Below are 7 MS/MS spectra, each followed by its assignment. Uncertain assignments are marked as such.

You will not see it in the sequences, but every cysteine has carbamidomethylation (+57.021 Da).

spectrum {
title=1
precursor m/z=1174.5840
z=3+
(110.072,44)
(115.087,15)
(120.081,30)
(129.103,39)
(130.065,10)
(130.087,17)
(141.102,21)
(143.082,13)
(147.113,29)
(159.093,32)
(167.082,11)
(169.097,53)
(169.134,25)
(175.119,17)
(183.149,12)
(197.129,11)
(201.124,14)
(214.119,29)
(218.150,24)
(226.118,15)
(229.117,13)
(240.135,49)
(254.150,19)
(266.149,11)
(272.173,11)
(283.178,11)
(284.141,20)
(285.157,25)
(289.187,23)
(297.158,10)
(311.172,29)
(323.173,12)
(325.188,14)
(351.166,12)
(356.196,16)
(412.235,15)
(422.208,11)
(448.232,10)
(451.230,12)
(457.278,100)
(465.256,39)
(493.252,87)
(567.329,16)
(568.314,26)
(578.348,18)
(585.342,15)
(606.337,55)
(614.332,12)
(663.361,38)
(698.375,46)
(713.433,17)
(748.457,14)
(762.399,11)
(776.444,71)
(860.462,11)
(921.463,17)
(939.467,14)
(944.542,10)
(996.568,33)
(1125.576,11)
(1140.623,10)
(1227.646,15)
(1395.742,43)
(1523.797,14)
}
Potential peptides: no reliable match

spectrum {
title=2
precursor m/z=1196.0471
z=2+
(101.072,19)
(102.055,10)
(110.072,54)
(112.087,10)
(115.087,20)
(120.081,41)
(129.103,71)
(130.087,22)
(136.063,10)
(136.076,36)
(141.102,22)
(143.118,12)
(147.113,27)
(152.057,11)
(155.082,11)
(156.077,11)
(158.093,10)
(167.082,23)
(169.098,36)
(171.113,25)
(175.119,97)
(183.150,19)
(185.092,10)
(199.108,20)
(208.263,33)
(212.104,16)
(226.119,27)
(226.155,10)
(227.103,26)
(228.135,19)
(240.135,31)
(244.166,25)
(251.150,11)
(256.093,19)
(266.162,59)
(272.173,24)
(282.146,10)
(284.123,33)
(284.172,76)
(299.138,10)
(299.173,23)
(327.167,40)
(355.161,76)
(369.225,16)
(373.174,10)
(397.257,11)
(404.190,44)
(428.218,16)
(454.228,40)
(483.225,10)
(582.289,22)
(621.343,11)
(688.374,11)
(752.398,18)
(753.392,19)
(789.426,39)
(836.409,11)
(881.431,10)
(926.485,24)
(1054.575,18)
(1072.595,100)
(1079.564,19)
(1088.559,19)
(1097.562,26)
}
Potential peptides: none found

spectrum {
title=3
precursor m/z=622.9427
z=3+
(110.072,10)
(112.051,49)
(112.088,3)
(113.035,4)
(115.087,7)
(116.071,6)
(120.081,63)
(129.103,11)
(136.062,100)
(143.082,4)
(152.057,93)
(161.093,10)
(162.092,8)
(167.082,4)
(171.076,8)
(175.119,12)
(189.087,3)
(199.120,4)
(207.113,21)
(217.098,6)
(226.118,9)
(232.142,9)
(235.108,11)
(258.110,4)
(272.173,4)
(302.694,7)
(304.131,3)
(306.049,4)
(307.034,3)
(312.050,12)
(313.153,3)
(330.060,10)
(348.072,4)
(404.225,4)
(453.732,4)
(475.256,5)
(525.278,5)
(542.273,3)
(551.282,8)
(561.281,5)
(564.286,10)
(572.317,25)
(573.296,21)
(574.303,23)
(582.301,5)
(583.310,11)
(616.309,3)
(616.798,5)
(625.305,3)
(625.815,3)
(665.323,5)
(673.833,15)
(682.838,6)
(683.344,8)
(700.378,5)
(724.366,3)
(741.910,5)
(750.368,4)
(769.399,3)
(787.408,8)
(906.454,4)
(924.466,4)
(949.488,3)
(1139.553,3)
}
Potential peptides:
1. FSSTPQS(ph)QHSQPASAAR [75%]
2. FSSTPQSQHS(ph)QPASAAR [10%]
3. FSST(ph)PQSQHSQPASAAR [10%]
Positional isomers that this scan does not fully resolve.
Fragment annotation (first sequence):
Imm-H 110.07
Imm-R-NH3 112.09
Imm-F 120.08
y1 175.12
a2 207.11
b2-H2O 217.10
b2 235.11
b3-H2O 304.13
internal SQP 313.15
y4 404.23
y9-H2O++ 453.73
y11-H3PO4++ 561.28
y6 572.32
y12-H3PO4++ 625.31
y12-H3PO4++ iso1 625.82
y13-H3PO4++ 673.83
y7-NH3 683.34
y7 700.38
y8-H2O 769.40
y8 787.41
y9-H2O 906.45
y9 924.47

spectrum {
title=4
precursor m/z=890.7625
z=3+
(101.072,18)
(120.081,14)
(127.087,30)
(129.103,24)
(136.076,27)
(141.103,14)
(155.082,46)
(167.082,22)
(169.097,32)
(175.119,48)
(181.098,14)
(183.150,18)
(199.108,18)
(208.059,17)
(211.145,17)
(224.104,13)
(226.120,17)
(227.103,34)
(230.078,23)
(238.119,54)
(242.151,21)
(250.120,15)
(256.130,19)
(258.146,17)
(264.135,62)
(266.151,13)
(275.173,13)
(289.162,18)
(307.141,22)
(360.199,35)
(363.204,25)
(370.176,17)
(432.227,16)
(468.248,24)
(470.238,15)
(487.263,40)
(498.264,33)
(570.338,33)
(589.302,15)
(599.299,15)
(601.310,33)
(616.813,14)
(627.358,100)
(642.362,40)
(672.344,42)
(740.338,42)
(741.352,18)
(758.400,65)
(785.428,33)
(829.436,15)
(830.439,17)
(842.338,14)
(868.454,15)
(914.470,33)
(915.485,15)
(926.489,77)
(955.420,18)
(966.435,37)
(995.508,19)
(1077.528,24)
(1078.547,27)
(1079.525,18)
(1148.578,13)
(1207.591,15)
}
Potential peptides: unidentified

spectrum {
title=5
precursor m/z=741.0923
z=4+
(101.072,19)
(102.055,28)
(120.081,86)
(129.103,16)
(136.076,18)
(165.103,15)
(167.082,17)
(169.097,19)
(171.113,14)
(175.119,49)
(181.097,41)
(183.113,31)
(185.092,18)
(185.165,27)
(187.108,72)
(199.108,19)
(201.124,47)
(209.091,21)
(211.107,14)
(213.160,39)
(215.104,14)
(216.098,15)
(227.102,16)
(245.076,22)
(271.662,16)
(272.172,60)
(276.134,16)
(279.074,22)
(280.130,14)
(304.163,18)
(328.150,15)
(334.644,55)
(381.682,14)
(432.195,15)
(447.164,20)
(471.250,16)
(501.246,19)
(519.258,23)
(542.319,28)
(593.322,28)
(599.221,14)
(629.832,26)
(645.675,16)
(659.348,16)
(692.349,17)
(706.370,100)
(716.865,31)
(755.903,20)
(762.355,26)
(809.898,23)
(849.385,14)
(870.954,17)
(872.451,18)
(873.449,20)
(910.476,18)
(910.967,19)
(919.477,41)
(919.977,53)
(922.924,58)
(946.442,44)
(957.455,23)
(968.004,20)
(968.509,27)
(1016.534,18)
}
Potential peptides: unknown

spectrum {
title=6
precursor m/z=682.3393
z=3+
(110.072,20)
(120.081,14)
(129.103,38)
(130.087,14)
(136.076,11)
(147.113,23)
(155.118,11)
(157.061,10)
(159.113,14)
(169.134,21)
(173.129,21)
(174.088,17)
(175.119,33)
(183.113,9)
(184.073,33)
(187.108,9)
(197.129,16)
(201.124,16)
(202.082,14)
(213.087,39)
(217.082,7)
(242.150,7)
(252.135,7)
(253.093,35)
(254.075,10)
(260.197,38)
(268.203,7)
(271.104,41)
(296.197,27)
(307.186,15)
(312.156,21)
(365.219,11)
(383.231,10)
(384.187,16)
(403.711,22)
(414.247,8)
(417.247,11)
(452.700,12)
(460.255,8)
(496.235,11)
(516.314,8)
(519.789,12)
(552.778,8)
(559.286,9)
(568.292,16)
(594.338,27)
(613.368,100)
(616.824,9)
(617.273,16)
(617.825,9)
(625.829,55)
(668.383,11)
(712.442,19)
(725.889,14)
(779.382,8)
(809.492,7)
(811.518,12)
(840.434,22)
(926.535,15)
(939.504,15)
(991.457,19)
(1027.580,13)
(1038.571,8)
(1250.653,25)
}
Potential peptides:
1. NSS(ph)LLSLPDVVGDRHDLK [85%]
2. NS(ph)SLLSLPDVVGDRHDLK [15%]
Positional isomers that this scan does not fully resolve.
Precursor error: -1.4 ppm
Fragment annotation (first sequence):
Imm-H 110.07
y1-H2O 129.10
y1-NH3 130.09
y1 147.11
a2 174.09
b2-H2O 184.07
b2 202.08
y2 260.20
b3-H3PO4 271.10
internal PDV 312.16
b4-H3PO4 384.19
y9++ 519.79
y10-H2O++ 568.29
y11-H2O++ 616.82
y11++ 625.83
y5 668.38
y13++ 725.89
y7 840.43
y8 939.50
y9 1038.57
y11 1250.65

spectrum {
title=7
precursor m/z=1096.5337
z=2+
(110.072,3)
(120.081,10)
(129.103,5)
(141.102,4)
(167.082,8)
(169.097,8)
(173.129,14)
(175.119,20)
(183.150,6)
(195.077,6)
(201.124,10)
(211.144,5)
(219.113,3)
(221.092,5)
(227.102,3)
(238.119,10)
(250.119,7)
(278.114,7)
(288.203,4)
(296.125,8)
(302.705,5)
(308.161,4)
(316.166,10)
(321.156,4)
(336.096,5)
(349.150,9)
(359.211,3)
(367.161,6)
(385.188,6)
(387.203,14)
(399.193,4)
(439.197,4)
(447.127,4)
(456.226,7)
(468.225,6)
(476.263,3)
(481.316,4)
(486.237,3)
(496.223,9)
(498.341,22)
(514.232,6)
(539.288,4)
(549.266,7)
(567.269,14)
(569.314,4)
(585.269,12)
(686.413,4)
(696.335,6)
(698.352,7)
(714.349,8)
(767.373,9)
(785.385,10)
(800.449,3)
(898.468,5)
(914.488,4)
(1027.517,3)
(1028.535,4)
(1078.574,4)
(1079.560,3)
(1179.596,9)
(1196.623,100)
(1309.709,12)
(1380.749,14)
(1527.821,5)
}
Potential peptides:
1. SIES(ph)PAFAIPANNNGMPLIR [95%]
Precursor error: +1.4 ppm
Fragment annotation:
Imm-F 120.08
internal PA-CO 141.10
internal PA 169.10
a2 173.13
y1 175.12
internal IP-CO 183.15
b2 201.12
internal IP 211.14
internal AF 219.11
y2 288.20
internal PAF 316.17
internal S(ph)PA 336.10
internal PAFA 387.20
b4-H3PO4 399.19
y4-NH3 481.32
y4 498.34
b7-H3PO4 714.35
b8-H3PO4 785.39
y7 800.45
b9-H3PO4 898.47
y8 914.49
y9 1028.54
y11-NH3 1179.60
y11 1196.62
y12 1309.71
y13 1380.75
y14 1527.82

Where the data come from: Origin (species): Neurospora crassa. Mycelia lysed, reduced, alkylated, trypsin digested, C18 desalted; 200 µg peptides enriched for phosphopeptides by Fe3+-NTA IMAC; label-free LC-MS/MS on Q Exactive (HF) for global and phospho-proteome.